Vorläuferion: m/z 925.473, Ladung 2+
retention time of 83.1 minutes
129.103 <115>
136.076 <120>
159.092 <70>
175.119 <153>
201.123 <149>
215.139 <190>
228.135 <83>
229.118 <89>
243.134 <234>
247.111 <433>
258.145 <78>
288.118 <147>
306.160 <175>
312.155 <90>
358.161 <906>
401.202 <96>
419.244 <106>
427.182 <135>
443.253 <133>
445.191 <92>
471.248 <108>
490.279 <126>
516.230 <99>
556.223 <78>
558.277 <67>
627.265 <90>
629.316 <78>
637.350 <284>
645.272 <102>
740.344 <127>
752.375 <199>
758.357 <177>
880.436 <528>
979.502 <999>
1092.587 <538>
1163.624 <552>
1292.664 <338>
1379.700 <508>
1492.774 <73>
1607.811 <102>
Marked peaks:
mz,ion
175.119,y1 +R
306.160,y2 +M
419.244,y3 +I
490.279,y4 +A
637.350,y5 +F
752.375,y6 +D
880.436,y7 +Q
979.502,y8 +V
1092.587,y9 +I
1163.624,y10 +A
1292.664,y11 +E
1379.700,y12 +S
1492.774,y13 +L
1607.811,y14 +D
243.134,b2 +LE
358.161,b3 +D
471.248,b4 +L
558.277,b5 +S
758.357,b7 +EA
740.344,b7-H2O
215.139,a2
443.253,a4
201.123,internal LS
228.135,internal VQ
229.118,internal DL
288.118,internal SEA
401.202,internal LSEA
445.191,internal EDLS
Proposed peptide: LEDLSEAIVQDFAIMR
Confidence in the match: 0.99
Mods: none | Calculated monoisotopic mass: 1848.9292 Da | Bond coverage: 14 of 15 | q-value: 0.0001 | Source protein: GOLD domain-containing protein (PSYICH_LOCUS3261, A0A9P0CIH2) | Residues: 140-155 | Observed mass: 1848.931 Da

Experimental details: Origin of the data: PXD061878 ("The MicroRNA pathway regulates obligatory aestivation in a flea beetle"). The sample derives from Psylliodes chrysocephalus. Sample details: material: whole body, adult females (pool of 4). The proteins had been digested by trypsin. Fragmentation: HCD; instrument: Q Exactive.